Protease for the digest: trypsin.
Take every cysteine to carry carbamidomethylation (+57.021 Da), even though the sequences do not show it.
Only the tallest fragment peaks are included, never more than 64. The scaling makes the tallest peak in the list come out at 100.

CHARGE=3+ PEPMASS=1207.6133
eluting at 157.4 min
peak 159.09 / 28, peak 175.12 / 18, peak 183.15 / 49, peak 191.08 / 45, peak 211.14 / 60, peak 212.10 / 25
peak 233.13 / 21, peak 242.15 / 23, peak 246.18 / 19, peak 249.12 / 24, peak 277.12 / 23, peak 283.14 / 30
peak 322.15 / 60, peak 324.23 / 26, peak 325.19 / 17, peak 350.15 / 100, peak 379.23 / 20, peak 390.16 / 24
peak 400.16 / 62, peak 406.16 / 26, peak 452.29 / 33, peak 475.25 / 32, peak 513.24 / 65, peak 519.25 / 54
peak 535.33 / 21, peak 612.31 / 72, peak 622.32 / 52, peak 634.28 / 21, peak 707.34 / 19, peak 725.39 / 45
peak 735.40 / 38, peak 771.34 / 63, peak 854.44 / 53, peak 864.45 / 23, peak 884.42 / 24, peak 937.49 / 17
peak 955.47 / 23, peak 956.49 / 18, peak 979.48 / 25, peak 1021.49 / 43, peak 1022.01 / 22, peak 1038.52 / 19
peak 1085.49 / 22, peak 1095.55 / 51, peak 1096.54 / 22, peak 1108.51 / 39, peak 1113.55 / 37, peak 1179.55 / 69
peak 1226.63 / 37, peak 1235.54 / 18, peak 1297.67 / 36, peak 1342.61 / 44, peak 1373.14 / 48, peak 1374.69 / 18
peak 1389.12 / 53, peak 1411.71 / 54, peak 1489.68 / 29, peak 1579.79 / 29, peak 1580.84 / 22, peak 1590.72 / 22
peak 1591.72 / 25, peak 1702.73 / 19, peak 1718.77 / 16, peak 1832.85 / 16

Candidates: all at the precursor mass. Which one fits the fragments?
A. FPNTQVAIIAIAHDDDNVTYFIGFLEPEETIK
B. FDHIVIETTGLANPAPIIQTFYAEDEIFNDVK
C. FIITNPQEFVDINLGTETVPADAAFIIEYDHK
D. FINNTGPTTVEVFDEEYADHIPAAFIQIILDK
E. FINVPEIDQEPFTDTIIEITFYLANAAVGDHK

B
The counts of b and y ions that match are 0 for A, 23 for B, 0 for C, 0 for D and 0 for E.

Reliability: secure
Explained peaks: 183.15 -> internal PI-CO, 211.14 -> internal PI, 212.10 -> internal NP, 242.15 -> internal IQ, 246.18 -> y2, 249.12 -> internal TF, 283.14 -> internal ANP, 324.23 -> internal PII, 379.23 -> internal PAPI, 400.16 -> b3, 452.29 -> internal PIIQ, 475.25 -> y4, 513.24 -> b4, 612.31 -> b5, 622.32 -> y5, 725.39 -> b6, 735.40 -> y6, 854.44 -> b7, 864.45 -> y7, 937.49 -> b8-H2O, 979.48 -> y8, 1021.49 -> y17²⁺, 1038.52 -> b9-H2O, 1095.55 -> b10-H2O, 1096.54 -> y19-H2O²⁺, 1108.51 -> y9, 1113.55 -> b10, 1179.55 -> y10, 1226.63 -> b11, 1297.67 -> b12, 1342.61 -> y11, 1411.71 -> b13, 1489.68 -> y12, 1579.79 -> b15, 1590.72 -> y13, 1591.72 -> y13+i, 1718.77 -> y14